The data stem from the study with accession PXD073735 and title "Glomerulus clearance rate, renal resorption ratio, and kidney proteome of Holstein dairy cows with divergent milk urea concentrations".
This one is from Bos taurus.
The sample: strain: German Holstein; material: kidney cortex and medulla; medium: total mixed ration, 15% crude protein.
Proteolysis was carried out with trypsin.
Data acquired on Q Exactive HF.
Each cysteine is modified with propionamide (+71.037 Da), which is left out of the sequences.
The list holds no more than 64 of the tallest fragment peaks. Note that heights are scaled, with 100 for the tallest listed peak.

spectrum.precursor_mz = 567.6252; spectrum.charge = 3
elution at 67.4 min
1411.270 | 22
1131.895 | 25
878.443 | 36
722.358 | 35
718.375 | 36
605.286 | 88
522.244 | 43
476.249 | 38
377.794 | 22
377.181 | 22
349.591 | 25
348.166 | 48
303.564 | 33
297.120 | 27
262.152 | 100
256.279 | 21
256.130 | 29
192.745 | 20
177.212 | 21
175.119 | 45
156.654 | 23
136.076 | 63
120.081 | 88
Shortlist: {"SPAISWINNLEVDSR": 0.99}
Mass error: +0.5 ppm
Explained intensity: 39%
Backbone bonds with an ion: 7 of 14
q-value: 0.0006
Source protein: UDP-glucose ceramide glucosyltransferase-like 1 (UGGT1, A0AAA9TE87)
Protein's organism: Bos taurus
Precursor neutral mass: 1699.854 Da
What each peak is:
m/z 175.119: y1
m/z 262.152: y2
m/z 377.181: y3
m/z 476.249: y4
m/z 605.286: y5
m/z 718.375: y6
m/z 256.130: b3